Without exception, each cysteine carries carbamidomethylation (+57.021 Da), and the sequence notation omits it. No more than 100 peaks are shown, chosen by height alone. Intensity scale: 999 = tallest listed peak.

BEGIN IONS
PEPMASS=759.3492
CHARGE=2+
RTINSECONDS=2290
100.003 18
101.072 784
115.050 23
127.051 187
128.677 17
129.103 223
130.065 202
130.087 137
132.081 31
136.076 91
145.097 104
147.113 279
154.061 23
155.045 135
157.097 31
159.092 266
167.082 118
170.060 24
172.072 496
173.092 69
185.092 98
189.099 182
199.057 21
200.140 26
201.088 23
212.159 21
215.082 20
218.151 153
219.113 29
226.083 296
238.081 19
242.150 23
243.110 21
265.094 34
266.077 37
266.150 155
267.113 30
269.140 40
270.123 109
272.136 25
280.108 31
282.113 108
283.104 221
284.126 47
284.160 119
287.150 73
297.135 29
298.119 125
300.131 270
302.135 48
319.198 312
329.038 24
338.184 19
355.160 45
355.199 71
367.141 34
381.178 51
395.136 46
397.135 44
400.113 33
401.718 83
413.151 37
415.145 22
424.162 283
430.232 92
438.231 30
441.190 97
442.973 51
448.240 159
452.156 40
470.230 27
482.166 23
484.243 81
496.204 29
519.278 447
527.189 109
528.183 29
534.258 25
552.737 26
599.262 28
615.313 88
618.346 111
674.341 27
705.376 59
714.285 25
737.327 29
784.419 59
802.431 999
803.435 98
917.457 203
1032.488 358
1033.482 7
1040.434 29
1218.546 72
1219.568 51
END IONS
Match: GNQWDDPSVAETAK (very high)
Modifications: none
Theoretical neutral mass: 1516.6794 Da
Precursor error: +2.9 ppm
Explained intensity: 68%
Backbone bonds with an ion: 12 of 13
Source protein: ABC transporter, solute-binding protein (FUT82_03720, A0A0B7H298)
Residues: 220-233
Neutral mass: 1516.684 Da
Order taken from the database: G1-N2
Fragment ions:
802.43 → y8
101.07 → immonium Q
172.07 → b2
519.28 → y5
1032.49 → y10
319.20 → y3
147.11 → y1
300.13 → b3
159.09 → immonium W
129.10 → y1-H2O
283.10 → b3-NH3
917.46 → y9
448.24 → y4
266.15 → internal-PSV-H2O
218.15 → y2
130.09 → y1-NH3
155.05 → b2-NH3
284.16 → internal-PSV
167.08 → internal-PS-H2O
618.35 → y6
145.10 → internal-TA-CO
803.44 → y8+i
185.09 → internal-PS
430.23 → y4-H2O
401.72 → y8(2+)
484.24 → internal-PSVAE
355.20 → internal-PSVA
173.09 → internal-TA
784.42 → y8-H2O
705.38 → y7
302.14 → internal-AET
284.13 → internal-AET-H2O
157.10 → internal-PS-CO
200.14 → y2-H2O
272.14 → a3
201.09 → internal-AE
154.06 → b2-H2O
415.15 → internal-DDPS
243.11 → internal-NQ
1033.48 → y10+i

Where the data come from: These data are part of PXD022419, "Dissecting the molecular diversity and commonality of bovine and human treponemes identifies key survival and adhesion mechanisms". The sample: material: cell pellet. Digest: trypsin. The spectra were recorded on Q Exactive.